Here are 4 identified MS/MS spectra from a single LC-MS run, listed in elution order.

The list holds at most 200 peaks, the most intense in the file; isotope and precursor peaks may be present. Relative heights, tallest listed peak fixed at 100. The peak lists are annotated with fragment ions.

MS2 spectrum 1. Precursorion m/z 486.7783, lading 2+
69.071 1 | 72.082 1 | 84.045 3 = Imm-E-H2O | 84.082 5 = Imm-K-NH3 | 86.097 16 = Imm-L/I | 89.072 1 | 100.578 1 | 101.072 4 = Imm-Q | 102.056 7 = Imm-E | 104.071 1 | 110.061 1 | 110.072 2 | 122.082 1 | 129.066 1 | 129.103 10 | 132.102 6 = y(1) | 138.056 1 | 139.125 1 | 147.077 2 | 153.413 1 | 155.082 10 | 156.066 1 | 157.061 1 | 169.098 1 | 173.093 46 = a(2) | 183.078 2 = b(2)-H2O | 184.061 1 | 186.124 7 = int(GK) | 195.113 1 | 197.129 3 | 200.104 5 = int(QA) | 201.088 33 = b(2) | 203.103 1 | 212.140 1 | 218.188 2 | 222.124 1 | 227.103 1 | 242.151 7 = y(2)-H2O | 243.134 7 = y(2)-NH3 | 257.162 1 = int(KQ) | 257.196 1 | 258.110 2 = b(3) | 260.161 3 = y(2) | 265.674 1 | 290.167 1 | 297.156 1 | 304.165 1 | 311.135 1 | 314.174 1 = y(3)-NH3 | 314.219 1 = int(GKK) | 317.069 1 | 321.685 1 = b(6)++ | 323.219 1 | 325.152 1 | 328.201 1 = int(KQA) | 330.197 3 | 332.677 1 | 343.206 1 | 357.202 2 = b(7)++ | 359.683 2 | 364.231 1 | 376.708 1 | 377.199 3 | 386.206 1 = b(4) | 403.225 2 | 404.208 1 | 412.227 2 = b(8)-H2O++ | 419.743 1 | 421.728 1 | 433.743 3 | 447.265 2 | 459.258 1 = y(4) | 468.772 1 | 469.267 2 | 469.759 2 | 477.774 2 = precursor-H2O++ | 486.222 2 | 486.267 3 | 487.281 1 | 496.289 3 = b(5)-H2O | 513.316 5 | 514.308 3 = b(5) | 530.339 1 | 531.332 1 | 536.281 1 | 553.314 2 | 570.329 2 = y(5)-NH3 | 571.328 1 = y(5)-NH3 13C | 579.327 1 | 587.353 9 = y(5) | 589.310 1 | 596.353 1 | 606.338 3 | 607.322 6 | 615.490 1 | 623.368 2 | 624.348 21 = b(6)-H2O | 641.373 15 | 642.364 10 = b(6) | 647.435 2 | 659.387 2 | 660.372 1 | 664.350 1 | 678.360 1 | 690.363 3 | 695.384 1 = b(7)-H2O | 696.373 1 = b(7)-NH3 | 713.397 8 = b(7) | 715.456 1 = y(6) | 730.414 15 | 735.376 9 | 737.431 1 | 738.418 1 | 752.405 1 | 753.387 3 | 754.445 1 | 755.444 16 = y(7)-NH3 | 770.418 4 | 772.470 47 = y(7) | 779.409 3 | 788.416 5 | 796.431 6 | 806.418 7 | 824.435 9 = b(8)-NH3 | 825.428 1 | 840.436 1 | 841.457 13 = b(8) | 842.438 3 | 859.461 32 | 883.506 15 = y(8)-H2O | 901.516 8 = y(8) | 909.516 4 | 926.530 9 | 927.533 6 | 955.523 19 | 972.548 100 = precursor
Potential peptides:
  AEGKKQAQI | 99%

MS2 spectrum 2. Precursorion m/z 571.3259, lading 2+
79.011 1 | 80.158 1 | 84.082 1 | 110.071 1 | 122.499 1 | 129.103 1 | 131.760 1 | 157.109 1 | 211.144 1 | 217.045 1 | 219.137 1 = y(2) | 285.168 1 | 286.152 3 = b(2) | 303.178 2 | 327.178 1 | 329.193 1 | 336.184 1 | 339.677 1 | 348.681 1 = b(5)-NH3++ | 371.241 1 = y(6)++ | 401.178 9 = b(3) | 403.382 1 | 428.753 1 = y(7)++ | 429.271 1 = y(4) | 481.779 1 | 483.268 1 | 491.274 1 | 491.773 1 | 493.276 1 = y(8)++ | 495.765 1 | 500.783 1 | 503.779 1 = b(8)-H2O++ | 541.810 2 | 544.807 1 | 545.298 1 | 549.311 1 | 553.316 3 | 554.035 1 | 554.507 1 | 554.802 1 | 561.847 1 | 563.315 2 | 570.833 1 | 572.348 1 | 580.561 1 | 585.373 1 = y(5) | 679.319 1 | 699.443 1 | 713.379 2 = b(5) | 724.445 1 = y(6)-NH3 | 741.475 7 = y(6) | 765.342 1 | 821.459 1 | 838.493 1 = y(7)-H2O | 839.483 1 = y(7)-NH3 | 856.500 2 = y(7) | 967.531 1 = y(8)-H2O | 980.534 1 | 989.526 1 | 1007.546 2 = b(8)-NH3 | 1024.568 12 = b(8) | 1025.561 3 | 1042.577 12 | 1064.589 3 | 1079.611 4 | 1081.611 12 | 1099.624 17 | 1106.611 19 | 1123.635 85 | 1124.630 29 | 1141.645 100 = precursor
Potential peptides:
  REDRRPITV | 90%

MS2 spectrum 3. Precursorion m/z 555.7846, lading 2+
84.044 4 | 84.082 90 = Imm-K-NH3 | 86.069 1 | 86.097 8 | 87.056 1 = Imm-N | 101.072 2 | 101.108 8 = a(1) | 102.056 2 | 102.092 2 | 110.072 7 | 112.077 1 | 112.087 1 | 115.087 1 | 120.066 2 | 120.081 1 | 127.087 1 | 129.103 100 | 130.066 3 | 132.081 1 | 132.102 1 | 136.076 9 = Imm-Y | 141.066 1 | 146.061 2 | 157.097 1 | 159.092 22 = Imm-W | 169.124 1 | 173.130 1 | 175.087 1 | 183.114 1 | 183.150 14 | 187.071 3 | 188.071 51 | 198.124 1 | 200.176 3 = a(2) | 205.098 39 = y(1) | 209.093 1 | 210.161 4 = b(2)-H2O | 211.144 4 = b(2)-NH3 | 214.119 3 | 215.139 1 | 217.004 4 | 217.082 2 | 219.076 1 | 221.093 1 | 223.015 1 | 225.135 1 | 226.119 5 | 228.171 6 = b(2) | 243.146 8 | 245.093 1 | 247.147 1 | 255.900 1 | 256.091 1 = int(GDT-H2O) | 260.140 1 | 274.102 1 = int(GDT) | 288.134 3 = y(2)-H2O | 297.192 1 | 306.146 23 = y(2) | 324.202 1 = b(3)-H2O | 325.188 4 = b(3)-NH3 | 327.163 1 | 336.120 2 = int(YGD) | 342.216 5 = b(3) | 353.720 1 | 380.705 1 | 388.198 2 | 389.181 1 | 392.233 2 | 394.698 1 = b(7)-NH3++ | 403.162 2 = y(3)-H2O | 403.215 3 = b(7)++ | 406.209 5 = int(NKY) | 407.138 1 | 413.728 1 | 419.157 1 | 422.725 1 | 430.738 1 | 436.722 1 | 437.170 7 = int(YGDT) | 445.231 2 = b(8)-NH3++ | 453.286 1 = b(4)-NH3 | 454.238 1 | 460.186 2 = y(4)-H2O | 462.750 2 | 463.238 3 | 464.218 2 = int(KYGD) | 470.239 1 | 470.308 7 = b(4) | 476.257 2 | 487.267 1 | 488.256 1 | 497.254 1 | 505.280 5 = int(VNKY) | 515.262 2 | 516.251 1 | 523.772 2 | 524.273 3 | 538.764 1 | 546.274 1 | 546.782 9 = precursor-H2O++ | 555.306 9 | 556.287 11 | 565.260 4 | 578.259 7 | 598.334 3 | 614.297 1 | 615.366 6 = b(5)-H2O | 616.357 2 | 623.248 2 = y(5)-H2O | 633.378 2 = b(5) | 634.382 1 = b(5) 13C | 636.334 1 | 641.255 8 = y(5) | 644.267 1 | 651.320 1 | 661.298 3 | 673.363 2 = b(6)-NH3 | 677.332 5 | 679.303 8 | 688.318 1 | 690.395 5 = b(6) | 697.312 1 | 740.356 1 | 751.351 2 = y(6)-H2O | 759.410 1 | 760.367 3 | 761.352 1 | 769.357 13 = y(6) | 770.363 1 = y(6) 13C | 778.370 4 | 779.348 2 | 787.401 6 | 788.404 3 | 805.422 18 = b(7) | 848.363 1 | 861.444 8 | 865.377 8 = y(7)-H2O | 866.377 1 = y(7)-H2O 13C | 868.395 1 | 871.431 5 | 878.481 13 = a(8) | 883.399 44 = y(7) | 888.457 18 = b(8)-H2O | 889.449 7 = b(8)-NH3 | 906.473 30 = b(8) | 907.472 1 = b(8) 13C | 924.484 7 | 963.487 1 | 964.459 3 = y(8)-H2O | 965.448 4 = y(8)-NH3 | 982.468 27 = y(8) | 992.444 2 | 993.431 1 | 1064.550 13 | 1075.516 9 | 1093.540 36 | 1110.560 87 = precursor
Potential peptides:
  KVNKYGDTW | 99%

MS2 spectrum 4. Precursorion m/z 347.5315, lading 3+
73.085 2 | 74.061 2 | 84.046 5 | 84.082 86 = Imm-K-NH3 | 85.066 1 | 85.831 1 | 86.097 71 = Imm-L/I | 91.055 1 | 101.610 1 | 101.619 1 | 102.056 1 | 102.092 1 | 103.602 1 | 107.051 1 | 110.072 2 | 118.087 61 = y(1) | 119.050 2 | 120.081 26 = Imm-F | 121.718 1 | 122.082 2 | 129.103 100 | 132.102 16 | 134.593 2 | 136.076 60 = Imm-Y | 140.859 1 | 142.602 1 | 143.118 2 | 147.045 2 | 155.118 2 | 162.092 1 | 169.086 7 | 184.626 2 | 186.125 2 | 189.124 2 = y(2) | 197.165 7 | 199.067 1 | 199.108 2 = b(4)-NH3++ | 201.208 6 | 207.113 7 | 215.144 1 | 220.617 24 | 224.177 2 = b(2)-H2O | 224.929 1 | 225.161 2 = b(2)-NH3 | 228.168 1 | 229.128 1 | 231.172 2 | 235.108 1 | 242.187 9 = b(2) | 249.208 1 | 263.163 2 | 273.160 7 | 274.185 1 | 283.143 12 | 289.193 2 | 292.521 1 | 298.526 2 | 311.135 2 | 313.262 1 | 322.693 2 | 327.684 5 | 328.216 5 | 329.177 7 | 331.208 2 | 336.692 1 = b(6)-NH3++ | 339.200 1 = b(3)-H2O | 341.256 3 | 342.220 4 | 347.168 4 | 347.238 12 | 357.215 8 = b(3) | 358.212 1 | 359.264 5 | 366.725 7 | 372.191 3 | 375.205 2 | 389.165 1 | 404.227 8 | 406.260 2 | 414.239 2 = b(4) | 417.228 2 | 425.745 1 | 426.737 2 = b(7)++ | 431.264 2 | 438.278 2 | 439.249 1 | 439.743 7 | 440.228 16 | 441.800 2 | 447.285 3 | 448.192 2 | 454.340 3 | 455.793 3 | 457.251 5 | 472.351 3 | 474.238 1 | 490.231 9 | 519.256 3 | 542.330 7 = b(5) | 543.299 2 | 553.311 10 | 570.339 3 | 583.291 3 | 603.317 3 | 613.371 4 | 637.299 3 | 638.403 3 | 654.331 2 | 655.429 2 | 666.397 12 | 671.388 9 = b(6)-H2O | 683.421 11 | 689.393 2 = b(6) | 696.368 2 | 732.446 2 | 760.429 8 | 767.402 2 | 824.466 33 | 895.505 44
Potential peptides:
  KLDGKFYAV | 99%

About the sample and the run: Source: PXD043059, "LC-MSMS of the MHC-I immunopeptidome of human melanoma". The material is from Homo sapiens. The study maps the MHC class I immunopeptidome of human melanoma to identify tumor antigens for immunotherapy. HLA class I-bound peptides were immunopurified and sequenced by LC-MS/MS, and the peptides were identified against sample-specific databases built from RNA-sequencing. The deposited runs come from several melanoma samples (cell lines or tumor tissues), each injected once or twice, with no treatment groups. Sample details: extract: MHC class I immunoprecipitated peptides. Digestion enzyme: none used. Instrument of acquisition: orbitrap.